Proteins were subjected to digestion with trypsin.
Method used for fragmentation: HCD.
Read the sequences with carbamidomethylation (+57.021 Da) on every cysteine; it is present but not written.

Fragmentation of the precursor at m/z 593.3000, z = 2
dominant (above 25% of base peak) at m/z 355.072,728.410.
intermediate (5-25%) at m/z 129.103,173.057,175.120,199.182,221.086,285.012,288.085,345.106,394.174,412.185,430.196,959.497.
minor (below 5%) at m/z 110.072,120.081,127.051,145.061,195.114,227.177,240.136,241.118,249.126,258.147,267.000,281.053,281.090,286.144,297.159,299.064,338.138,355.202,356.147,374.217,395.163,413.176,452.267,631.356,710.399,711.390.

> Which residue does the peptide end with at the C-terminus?
That is arginine (R).

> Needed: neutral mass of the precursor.
M = (m/z − 1.00728) × 2 = 1184.585 Da.

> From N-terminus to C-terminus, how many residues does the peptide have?
Number of residues: 12.

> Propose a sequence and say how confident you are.
1. N(deam)GDGLPSAVAQR - 0.99

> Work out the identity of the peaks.
a2 at 145.061, b2 at 173.057, y1 at 175.120, int SAV-H2O at 240.136, int SAV at 258.147, int DGL at 286.144, b3 at 288.085, b4 at 345.106, int GLPS at 355.202, y3 at 374.217, y6 at 631.356, y7-H2O at 710.399, y7-NH3 at 711.390, y7 at 728.410